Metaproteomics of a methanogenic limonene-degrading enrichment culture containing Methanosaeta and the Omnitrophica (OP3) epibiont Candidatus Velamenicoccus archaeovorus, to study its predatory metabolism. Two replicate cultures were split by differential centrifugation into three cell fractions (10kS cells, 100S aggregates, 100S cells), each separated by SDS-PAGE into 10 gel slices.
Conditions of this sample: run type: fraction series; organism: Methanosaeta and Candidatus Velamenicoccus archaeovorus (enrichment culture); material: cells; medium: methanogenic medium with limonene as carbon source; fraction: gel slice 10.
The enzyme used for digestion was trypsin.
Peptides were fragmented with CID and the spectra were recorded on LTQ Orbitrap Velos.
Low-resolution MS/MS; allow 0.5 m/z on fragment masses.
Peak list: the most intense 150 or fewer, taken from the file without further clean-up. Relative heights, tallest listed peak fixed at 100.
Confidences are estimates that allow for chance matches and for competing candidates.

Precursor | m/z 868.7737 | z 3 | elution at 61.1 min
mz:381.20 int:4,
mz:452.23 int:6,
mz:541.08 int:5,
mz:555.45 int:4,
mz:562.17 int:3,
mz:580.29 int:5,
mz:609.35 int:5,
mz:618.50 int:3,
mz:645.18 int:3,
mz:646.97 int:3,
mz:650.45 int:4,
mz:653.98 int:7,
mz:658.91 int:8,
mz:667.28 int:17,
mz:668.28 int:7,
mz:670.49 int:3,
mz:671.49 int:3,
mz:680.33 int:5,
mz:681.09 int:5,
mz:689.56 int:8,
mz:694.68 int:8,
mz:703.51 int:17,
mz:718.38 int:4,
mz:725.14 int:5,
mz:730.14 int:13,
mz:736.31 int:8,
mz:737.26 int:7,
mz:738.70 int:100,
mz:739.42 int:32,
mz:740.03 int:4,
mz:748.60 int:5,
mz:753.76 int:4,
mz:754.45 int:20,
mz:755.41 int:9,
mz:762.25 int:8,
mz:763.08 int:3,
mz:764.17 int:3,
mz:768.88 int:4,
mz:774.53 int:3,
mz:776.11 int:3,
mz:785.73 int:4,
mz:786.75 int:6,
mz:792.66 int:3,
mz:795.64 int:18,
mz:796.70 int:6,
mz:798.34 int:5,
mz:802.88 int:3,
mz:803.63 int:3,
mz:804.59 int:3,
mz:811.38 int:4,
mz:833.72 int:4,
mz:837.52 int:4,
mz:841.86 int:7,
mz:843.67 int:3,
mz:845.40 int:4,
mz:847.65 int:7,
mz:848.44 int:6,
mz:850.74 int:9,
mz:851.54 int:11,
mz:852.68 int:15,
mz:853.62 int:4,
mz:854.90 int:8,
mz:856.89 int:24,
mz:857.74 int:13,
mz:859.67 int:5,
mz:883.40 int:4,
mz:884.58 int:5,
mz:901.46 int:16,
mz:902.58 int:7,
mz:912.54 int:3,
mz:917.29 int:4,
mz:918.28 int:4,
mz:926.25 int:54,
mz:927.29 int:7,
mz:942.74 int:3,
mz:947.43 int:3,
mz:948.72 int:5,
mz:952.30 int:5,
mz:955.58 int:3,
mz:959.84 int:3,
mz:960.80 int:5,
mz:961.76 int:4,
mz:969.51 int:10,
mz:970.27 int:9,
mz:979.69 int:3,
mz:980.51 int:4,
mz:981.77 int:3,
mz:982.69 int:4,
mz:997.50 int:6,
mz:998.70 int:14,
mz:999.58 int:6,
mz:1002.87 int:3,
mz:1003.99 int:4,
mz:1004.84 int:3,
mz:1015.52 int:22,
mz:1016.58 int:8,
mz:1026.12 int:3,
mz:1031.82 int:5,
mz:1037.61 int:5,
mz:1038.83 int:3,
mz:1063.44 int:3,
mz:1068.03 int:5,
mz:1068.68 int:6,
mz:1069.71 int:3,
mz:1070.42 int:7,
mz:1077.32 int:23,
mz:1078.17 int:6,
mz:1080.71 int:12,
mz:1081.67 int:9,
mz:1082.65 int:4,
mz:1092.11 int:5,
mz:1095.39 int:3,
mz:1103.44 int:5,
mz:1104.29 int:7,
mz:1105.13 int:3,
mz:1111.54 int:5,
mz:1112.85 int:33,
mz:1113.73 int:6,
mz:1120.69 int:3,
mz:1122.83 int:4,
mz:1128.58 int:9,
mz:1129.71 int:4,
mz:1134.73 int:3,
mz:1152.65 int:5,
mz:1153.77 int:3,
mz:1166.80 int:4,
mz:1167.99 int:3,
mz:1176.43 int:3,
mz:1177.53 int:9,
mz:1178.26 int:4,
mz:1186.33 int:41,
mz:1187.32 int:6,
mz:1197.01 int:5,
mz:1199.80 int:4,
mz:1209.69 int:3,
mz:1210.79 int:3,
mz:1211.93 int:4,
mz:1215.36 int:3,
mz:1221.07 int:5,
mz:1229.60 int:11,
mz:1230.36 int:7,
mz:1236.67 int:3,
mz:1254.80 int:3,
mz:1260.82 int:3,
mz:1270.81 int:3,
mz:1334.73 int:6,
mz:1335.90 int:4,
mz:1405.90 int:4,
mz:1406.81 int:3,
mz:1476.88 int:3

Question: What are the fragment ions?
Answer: y3 +M[Oxidation]SK at 381.20, y4 +A at 452.23, y5 +Q at 580.29, y6 +S at 667.28, y7 +S at 754.45, y8 +F at 901.46, y9 +N at 1015.52, y10 +L at 1128.58, b13 at 1334.73, b14^2+ +A at 703.51, b15 +A at 1476.88, b15^2+ at 738.70, b16^2+ +L at 795.64, b17^2+ +N at 852.68, b18^2+ +F at 926.25, b19^2+ +S at 969.51, b21^2+ +SQ at 1077.32, b22^2+ +A at 1112.85, b23^2+ +M[Oxidation] at 1186.33, b24^2+ +S at 1229.60, y9-18 at 997.50, b13-18^2+ at 658.91, b14-18^2+ at 694.68, b15-18^2+ at 730.14, y14^2+ or y7-18 at 736.31, y6 13C at 668.28, y7 13C at 755.41, y8 13C at 902.58, y9 13C at 1016.58, y10 13C at 1129.71, b13 13C at 1335.90

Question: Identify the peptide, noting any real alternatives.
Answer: VLASGNLEHNVTVAALNFSSQAM[Oxidation]SK - 0.99